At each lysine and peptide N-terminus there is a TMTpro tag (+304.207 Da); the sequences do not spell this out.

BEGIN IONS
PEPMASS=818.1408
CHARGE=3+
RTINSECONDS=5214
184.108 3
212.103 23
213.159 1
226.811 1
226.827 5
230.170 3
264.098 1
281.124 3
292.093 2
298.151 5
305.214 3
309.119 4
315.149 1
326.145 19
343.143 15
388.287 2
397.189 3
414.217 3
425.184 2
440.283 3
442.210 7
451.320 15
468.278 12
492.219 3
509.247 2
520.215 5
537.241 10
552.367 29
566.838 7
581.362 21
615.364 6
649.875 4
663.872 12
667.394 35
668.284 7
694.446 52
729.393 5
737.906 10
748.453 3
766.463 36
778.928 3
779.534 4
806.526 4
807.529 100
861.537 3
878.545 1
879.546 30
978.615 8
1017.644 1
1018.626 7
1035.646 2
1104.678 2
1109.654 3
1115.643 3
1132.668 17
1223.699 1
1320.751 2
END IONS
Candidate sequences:
* YLLLPNNPNMVIVDTK, confident, 99%
PTMs: only the fixed ones; Molecular formula: C100[13C]14H188N22[15N]4O30S; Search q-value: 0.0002; Order not shown by the fragments: P5-N6
Marked peaks: 451.32 y1, 552.37 y2, 667.39 y3, 766.46 y4, 879.55 y5, 978.62 y6, 1109.65 y7, 1223.70 y8, 1320.75 y9, 468.28 b1, 581.36 b2, 694.45 b3, 807.53 b4, 1018.63 b6, 1132.67 b7, 748.45 y4-H2O, 861.54 y5-H2O, 1115.64 b7-NH3, 779.53 a4, 1104.68 a7, 184.11 internal PN-CO, 212.10 internal PN, 213.16 internal VI, 326.15 internal PNN, 343.14 internal PNM, 442.21 internal PNMV, 537.24 internal PNNPN, 668.28 internal PNNPNM, 305.21 intact tag

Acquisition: The protease here was trypsin. MS instrument: Orbitrap Fusion Lumos.